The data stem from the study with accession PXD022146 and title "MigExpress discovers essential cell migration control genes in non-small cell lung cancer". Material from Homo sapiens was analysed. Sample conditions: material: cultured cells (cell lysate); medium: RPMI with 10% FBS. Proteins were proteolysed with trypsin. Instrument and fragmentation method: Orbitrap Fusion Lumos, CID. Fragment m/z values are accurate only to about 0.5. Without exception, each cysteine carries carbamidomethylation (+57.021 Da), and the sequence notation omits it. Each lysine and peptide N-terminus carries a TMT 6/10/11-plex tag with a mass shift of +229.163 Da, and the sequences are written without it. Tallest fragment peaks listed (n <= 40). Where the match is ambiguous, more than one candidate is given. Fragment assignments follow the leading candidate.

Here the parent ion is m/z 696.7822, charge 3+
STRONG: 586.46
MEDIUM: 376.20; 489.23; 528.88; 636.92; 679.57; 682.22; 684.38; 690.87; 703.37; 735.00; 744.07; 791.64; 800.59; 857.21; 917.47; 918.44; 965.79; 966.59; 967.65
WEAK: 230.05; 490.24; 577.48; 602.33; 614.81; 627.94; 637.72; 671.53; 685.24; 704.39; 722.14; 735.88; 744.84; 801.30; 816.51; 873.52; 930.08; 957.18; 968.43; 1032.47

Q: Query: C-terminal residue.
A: Lysine, symbol K.

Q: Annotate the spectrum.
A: y1 (376.20) | y2 (489.23) | y3 (602.33) | y4 (703.37) | y6 (917.47) | y7 (1032.47) | y11^2+ (873.52) | b5^2+ (528.88) | b6^2+ (586.46) | b7^2+ (636.92) | b9^2+ (744.07) | b10^2+ (800.59) | b11^2+ (857.21) | b7-18^2+ (627.94) | b8-18^2+ (684.38) | b9-18^2+ (735.00) | b10-18^2+ (791.64) | prec-18^3+ (690.87) | y2 M+1 (490.24) | y4 M+1 (704.39) | y6 M+1 (918.44)

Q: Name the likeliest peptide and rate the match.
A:
* LNKLEDTITLIK, very strong, 99%

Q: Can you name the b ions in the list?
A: b5, b6, b7, b9, b10 and b11.

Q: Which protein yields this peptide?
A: Protein arginine N-methyltransferase 3 (PRMT3, O60678), residues 299 to 310.

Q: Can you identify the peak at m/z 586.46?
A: m/z 586.46, ion b6^2+, the first 6 residues (LNKLED), charge 2+.

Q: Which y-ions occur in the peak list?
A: y1, y2, y3, y4, y6, y7 and y11.